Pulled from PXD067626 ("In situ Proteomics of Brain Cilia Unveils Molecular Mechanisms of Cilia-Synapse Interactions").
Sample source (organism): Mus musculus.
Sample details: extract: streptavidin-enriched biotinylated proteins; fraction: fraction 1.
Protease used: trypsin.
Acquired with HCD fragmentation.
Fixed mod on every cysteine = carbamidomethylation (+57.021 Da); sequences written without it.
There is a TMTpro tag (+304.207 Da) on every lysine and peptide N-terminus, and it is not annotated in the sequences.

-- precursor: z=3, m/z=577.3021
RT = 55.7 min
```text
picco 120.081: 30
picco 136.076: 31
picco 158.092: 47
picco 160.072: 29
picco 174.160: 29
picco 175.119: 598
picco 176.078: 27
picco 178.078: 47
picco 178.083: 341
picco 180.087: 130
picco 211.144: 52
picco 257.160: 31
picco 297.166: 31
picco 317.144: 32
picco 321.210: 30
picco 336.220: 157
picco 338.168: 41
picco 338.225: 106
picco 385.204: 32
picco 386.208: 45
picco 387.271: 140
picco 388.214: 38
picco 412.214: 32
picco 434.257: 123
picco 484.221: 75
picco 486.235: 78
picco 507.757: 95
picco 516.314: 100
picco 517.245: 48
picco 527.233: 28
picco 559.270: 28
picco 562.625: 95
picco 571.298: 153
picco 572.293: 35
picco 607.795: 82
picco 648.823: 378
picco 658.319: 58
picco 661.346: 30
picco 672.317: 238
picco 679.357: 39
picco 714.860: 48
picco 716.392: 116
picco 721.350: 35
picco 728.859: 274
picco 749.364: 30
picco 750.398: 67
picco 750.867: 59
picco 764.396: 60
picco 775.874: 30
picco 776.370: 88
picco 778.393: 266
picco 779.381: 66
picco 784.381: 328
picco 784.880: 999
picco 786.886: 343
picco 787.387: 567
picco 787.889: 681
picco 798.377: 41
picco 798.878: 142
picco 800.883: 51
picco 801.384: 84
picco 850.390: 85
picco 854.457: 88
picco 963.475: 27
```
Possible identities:
* ETGSAIEAEELVR with a sodium ion in place of a proton (+21.982 Da); the site is not settled 90%
From protein: Chondroitin sulfate proteoglycan 5 (Cspg5, Q71M36); Residues: 35-47; Neutral mass: 1728.884 Da
Identified fragments:
```text
picco 120.081: 30 <?>
picco 136.076: 31 <?>
picco 158.092: 47 <y1-NH3+>
picco 160.072: 29 <?>
picco 174.160: 29 <?>
picco 175.119: 598 <y1+>
picco 176.078: 27 <?>
picco 178.078: 47 <?>
picco 178.083: 341 <?>
picco 180.087: 130 <?>
picco 211.144: 52 <?>
picco 257.160: 31 <y2-NH3+>
picco 297.166: 31 <?>
picco 317.144: 32 <int(TGSA)>
picco 321.210: 30 <?>
picco 336.220: 157 <?>
picco 338.168: 41 <?>
picco 338.225: 106 <?>
picco 385.204: 32 <?>
picco 386.208: 45 <?>
picco 387.271: 140 <y3+>
picco 388.214: 38 <?>
picco 412.214: 32 <?>
picco 434.257: 123 <b1+>
picco 484.221: 75 <?>
picco 486.235: 78 <?>
picco 507.757: 95 <?>
picco 516.314: 100 <y4+>
picco 517.245: 48 <?>
picco 527.233: 28 <?>
picco 559.270: 28 <?>
picco 562.625: 95 <?>
picco 571.298: 153 <precursor-H2O+++>
picco 572.293: 35 <?>
picco 607.795: 82 <?>
picco 648.823: 378 <y12++>
picco 658.319: 58 <?>
picco 661.346: 30 <b4-H2O+>
picco 672.317: 238 <?>
picco 679.357: 39 <b4+>
picco 714.860: 48 <?>
picco 716.392: 116 <y6+>
picco 721.350: 35 <?>
picco 728.859: 274 <?>
picco 749.364: 30 <?>
picco 750.398: 67 <b5+>
picco 750.867: 59 <?>
picco 764.396: 60 <?>
picco 775.874: 30 <?>
picco 776.370: 88 <?>
picco 778.393: 266 <?>
picco 779.381: 66 <?>
picco 784.381: 328 <?>
picco 784.880: 999 <?>
picco 786.886: 343 <?>
picco 787.387: 567 <?>
picco 787.889: 681 <?>
picco 798.377: 41 <?>
picco 798.878: 142 <?>
picco 800.883: 51 <?>
picco 801.384: 84 <?>
picco 850.390: 85 <y7-NH3+>
picco 854.457: 88 <?>
picco 963.475: 27 <y8-NH3+>
```